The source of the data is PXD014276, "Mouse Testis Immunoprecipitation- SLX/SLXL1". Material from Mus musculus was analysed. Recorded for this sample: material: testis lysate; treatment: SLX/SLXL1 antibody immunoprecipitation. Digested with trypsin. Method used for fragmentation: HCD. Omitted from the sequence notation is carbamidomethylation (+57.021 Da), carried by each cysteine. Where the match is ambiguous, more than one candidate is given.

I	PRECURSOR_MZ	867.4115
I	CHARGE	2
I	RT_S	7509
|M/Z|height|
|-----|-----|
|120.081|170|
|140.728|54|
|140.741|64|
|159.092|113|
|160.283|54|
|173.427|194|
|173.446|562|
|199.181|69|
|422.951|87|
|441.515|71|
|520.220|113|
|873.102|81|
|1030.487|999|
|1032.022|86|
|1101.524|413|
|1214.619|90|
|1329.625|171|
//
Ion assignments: 1030.487 y(9)+ | 1101.524 y(10)+ +A | 1214.619 y(11)+ +I | 1329.625 y(12)+ +D | 520.220 b(4)+ | 120.081 immonium F | 159.092 immonium W
Candidate sequences: {"AFWDIAPSEEAINDR": "good, 90%"}
Molecular formula: C77H112N20O26 | Calculated mass: 1732.8057 Da | Precursor mass error: +1.6 ppm | Explained intensity: 61% | Backbone bonds with an ion: 4 of 14 | Precursor neutral mass: 1732.808 Da | Residues whose order the peaks leave open: A1-W3, P7-R15